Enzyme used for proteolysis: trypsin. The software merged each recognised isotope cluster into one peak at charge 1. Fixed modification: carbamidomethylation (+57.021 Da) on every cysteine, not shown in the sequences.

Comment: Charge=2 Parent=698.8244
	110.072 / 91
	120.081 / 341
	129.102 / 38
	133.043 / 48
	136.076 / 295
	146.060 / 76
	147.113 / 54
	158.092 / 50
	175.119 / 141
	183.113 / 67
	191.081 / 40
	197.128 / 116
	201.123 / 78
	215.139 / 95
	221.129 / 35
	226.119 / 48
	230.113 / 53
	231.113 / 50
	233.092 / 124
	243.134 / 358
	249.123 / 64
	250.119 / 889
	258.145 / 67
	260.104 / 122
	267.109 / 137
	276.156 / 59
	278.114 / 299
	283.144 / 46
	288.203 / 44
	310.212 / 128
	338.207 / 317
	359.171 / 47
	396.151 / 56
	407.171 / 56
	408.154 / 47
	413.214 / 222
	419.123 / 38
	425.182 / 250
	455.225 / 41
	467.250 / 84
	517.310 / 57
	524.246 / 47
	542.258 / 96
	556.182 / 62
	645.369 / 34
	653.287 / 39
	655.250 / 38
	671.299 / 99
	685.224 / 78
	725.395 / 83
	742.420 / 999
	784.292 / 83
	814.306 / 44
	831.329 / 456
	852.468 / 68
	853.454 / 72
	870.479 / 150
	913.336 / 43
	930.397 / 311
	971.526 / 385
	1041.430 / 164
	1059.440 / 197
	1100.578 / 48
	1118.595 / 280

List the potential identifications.
- (-17.03)-QIIEVCEEHEK: 0.99

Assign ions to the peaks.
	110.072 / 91 H immonium
	120.081 / 341 ?
	129.102 / 38 y1-H2O+
	133.043 / 48 C(cam) immonium
	136.076 / 295 ?
	146.060 / 76 ?
	147.113 / 54 y1+
	158.092 / 50 ?
	175.119 / 141 ?
	183.113 / 67 ?
	191.081 / 40 ?
	197.128 / 116 a2+
	201.123 / 78 ?
	215.139 / 95 ?
	221.129 / 35 ?
	226.119 / 48 ?
	230.113 / 53 ?
	231.113 / 50 ?
	233.092 / 124 ?
	243.134 / 358 ?
	249.123 / 64 ?
	250.119 / 889 ?
	258.145 / 67 y2-H2O+
	260.104 / 122 ?
	267.109 / 137 ?
	276.156 / 59 y2+
	278.114 / 299 ?
	283.144 / 46 ?
	288.203 / 44 ?
	310.212 / 128 a3+
	338.207 / 317 b3+
	359.171 / 47 ?
	396.151 / 56 EEH internal
	407.171 / 56 ?
	408.154 / 47 ?
	413.214 / 222 y3+
	419.123 / 38 CEE internal
	425.182 / 250 ?
	455.225 / 41 ?
	467.250 / 84 b4+
	517.310 / 57 ?
	524.246 / 47 y4-H2O+
	542.258 / 96 y4+
	556.182 / 62 CEEH internal
	645.369 / 34 ?
	653.287 / 39 y5-H2O+
	655.250 / 38 ?
	671.299 / 99 y5+
	685.224 / 78 ?
	725.395 / 83 ?
	742.420 / 999 ?
	784.292 / 83 ?
	814.306 / 44 y6-NH3+
	831.329 / 456 y6+
	852.468 / 68 ?
	853.454 / 72 ?
	870.479 / 150 ?
	913.336 / 43 ?
	930.397 / 311 y7+
	971.526 / 385 ?
	1041.430 / 164 y8-H2O+
	1059.440 / 197 y8+
	1100.578 / 48 ?
	1118.595 / 280 ?

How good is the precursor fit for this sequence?
The theoretical value, m/z 698.8243, yields a relative error of +0.2 ppm.

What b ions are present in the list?
b3 and b4.